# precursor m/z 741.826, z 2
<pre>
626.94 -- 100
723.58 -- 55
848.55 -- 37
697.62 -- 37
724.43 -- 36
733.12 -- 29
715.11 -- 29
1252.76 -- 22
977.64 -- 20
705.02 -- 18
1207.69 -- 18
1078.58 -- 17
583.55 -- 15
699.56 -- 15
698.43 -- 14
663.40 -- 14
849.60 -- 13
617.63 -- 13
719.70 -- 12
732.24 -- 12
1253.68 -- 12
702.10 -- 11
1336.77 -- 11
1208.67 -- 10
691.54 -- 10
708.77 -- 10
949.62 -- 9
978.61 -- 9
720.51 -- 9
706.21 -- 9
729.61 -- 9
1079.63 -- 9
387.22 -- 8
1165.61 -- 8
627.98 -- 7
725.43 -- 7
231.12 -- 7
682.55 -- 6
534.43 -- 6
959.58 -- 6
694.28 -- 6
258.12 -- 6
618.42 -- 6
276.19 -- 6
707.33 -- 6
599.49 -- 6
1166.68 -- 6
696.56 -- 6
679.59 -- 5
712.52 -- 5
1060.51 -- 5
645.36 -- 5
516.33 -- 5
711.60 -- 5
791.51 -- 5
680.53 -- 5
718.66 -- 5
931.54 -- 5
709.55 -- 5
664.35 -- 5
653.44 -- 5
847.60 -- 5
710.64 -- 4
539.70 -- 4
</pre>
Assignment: TESSTEGKEQ[Deamidated]EEK
Match probability: 0.95
Explained intensity: 52%; Species: Homo sapiens; Observed mass: 1481.637 Da; Residues the ladder does not order: S4-T5, Q10-E11
Ion assignments: 626.94 is y11^2+ | 848.55 is y7 | 733.12 is p-H2O^2+ | 1252.76 is y11 | 977.64 is y8 | 1207.69 is b11 | 1078.58 is b10 or y9 | 583.55 is y10^2+ | 663.40 is y5 | 849.60 is y7 iso1 | 1253.68 is y11 iso1 | 1336.77 is b12 | 1208.67 is b11 iso1 | 691.54 is y12^2+ | 949.62 is b9 | 978.61 is y8 iso1 | 387.22 is b4-H2O | 1165.61 is y10 | 231.12 is b2 | 682.55 is y12-H2O^2+ | 534.43 is y4 | 959.58 is y8-H2O | 276.19 is y2 | 1166.68 is y10 iso1 | 645.36 is y5-H2O | 516.33 is y4-H2O | 791.51 is y6 | 931.54 is b9-H2O | 664.35 is y5 iso1

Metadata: The biological source of the sample is Homo sapiens. CARPID: dCasRx-guided biotin ligase labelling of lncRNA-proximal proteins in HEK293T cells, streptavidin enrichment of biotinylated proteins, digestion and quantitative LC-MS/MS. Experimental condition: strain: HEK293T; material: cells; treatment: bait: MALAT1-targeting guide RNA; method: CARPID proximity labelling, LC-MS/MS. Proteolysis was carried out with trypsin. Fragments were measured at unit resolution, so match them within 0.5 m/z.